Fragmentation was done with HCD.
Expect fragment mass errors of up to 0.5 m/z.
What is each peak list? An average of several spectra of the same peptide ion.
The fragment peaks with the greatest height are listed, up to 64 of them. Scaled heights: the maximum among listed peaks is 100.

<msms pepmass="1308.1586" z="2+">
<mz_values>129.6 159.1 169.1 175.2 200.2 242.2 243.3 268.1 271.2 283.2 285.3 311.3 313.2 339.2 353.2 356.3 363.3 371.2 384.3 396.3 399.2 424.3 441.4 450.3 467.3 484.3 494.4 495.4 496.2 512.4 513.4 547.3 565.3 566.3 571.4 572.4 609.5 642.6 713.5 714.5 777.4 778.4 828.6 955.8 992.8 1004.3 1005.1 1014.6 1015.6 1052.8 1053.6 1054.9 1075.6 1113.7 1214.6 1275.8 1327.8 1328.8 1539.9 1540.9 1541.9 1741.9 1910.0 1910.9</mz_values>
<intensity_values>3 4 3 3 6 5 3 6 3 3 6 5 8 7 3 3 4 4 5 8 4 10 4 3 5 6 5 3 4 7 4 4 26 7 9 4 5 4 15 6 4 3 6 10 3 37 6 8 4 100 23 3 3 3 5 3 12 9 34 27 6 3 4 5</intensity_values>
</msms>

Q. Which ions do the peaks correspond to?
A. 175.2 y1 | 571.4 y4 | 642.6 y5 | 713.5 y6 | 828.6 y7 | 1014.6 y9 | 1113.7 y10 | 1214.6 y11 | 1327.8 y12 | 1539.9 y14 | 1741.9 y16 | 1910.0 y18 | 955.8 y18^2+ | 1004.3 y19^2+ | 1052.8 y20^2+ | 242.2 b3 | 313.2 b4 | 441.4 b5 | 512.4 b6 | 609.5 b7 | 271.2 y2-NH3 | 424.3 b5-NH3 | 494.4 b6-H2O | 285.3 a4 | 484.3 a6 | 159.1 imm W | 572.4 y4 M+1 | 714.5 y6 M+1 | 1015.6 y9 M+1 | 1328.8 y12 M+1 | 1540.9 y14 M+1 | 1910.9 y18 M+1

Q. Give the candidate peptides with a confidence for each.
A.
* AGLAQAPPPASDPDLTVGEDAAPWLR (0.99)

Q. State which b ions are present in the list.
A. b3, b4, b5, b6 and b7.

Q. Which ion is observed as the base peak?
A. The ion y20^2+ gives the peak at m/z 1052.8; it corresponds to the last 20 residues (PPPASDPDLTVGEDAAPWLR), charge 2+.

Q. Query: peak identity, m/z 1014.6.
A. The identity of the m/z 1014.6 peak is y9: the last 9 residues (GEDAAPWLR), charge 1+.

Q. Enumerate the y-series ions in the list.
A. y1, y4, y5, y6, y7, y9, y10, y11, y12, y14, y16, y18, y19 and y20.